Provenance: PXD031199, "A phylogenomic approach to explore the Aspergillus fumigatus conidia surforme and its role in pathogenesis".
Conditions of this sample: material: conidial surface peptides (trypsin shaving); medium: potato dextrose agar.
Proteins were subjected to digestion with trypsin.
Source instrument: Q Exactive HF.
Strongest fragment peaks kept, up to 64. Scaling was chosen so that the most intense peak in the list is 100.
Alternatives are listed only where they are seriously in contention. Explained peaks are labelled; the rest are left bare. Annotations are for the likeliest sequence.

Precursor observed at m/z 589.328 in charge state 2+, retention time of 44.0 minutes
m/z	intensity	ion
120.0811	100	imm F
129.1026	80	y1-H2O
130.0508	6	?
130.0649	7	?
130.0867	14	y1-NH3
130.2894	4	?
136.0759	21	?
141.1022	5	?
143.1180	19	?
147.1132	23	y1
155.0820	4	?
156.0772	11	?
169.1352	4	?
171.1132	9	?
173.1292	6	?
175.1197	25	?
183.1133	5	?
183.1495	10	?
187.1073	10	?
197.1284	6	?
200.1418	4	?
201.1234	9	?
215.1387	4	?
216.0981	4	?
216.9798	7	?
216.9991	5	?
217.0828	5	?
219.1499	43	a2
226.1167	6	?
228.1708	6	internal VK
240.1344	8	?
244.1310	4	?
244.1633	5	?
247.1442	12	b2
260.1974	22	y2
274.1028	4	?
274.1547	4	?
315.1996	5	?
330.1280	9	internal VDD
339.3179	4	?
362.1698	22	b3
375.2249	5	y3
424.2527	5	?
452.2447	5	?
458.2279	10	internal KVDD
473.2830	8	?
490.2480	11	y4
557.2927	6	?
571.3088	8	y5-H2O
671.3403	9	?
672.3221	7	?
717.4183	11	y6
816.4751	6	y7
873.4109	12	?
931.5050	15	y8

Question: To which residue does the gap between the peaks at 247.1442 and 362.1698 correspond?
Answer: That is a gap of 115.0256, so it matches aspartate (D) (residue mass 115.0269).

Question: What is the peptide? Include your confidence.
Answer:
1) FVDVKVDDLK (0.99)

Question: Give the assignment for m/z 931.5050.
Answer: m/z: 931.5050 | Ion: y8 | Description: the last 8 residues (DVKVDDLK), charge 1+